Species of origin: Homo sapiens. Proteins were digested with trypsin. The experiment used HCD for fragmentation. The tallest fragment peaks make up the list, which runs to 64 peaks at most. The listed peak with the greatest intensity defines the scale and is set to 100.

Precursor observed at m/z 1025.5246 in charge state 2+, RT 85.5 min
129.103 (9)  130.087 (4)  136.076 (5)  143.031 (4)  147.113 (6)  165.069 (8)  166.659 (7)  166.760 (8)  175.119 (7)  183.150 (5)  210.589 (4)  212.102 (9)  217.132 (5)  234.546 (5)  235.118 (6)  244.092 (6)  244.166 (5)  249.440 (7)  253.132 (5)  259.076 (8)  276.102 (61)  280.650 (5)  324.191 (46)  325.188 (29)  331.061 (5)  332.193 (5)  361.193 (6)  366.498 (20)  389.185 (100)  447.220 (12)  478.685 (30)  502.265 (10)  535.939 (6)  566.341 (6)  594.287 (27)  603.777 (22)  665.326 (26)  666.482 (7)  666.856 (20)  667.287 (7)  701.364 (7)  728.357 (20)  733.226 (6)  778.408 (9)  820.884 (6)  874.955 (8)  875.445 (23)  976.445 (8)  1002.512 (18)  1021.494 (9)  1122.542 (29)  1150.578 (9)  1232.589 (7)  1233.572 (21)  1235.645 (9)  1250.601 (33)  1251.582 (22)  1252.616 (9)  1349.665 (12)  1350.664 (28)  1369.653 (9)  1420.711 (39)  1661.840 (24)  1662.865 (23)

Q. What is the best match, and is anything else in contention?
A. M(ox)QILQAVQTNELAFDNAK
Assignment confidence: 0.99

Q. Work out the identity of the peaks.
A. 389.19: b3 | 276.10: b2 | 1420.71: y13 | 1250.60: y11 | 1122.54: y10 | 325.19: b3-64 | 594.29: y5 | 665.33: y6 | 1661.84: y15 | 1233.57: y11-17 | 1349.67: y12 | 447.22: y4 | 502.27: b4 | 1021.49: y9 | 212.10: b2-64 | 778.41: y7 | 129.10: y1-18 | 259.08: b2-17 | 1232.59: y11-18 | 701.36: b6 | 361.19: a3 | 147.11: y1 | 244.09: NE internal | 332.19: y3 | 130.09: y1-17

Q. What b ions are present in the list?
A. b2, b3, b4 and b6.

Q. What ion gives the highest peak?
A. At m/z 389.185 the ion is b3, which denotes the first 3 residues (MQI), charge 1+.